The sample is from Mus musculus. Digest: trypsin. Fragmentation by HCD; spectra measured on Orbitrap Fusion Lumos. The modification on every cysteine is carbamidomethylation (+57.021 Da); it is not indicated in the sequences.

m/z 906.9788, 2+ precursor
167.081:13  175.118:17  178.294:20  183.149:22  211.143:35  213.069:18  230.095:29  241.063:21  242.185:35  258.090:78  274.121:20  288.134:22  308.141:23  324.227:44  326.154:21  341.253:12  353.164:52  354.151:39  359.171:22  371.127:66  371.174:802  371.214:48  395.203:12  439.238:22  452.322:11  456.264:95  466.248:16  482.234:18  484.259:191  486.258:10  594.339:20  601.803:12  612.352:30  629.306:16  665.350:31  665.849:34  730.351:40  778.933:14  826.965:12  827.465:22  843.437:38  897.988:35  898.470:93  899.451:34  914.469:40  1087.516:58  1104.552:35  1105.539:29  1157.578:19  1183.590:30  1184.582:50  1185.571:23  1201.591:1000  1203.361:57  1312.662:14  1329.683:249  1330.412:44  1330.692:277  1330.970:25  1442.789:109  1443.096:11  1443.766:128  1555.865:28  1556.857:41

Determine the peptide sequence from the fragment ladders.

Precursor m/z 906.9788, charge 2+, neutral mass 1811.943 Da.

Beginning at water plus a proton (19.018), read the y ions from the C-terminus:
y1 175.118: +156.100 = R
y3 395.203: +220.085 = perhaps G + Y (order unknown)
y4 482.234: +87.031 = S
y5 629.306: +147.072 = F
y6 730.351: +101.045 = T
y7 843.437: +113.086 = L/I
y8 914.469: +71.032 = A
y9 1104.552: +190.083 = W(+3.99)
y10 1201.591: +97.039 = P
y11 1329.683: +128.092 = K
y13 1555.865: +226.182 = maybe L/I + L/I
The gap from the last y ion to the whole peptide (MH+) is 257.09, which corresponds to perhaps C(+57.02) + P, or E + Q (order unknown)

b series read N-terminus first; origin at a proton (1.007):
b2 258.090: +257.083 = perhaps C(+57.02) + P, or E + Q (order unknown)
b3 371.174: +113.084 = L/I
b4 484.259: +113.085 = L/I
b5 612.352: +128.093 = K

Putting the steps together: [257.083]LLKPW[Trp->Kynurenin]ALTFS[220.085]R. This is not a full sequence. L stands for leucine or isoleucine, which have the same mass.

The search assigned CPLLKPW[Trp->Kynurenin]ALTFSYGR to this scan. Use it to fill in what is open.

C[Carbamidomethyl]P accounts for the 257.083 gap (calc. 257.083).
YG accounts for the 220.085 gap (calc. 220.085).
Whole peptide: calculated 1811.939 Da, measured 1811.943.

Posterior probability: 90%
Annotation: 175.12 (y1) | 395.20 (y3) | 482.23 (y4) | 629.31 (y5) | 730.35 (y6) | 843.44 (y7) | 914.47 (y8) | 1104.55 (y9) | 1201.59 (y10) | 1329.68 (y11) | 665.35 (y11++) | 1442.79 (y12) | 1555.87 (y13) | 826.97 (y14++) | 258.09 (b2) | 371.17 (b3) | 484.26 (b4) | 612.35 (b5) | 1087.52 (y9-NH3) | 1183.59 (y10-H2O) | 1184.58 (y10-NH3) | 1312.66 (y11-NH3) | 353.16 (b3-H2O) | 466.25 (b4-H2O) | 594.34 (b5-H2O) | 230.10 (a2) | 456.26 (a4) | 898.47 (parent-NH3++) | 183.15 (PL-CO internal) | 211.14 (PL internal) | 242.19 (LK internal) | 288.13 (PW[Trp->Kynurenin] internal) | 324.23 (PLL internal) | 359.17 (PW[Trp->Kynurenin]A internal) | 452.32 (PLLK internal) | 665.85 (y11++ M+1) | 827.47 (y14++ M+1) | 1330.69 (y11 M+1) | 1556.86 (y13 M+1)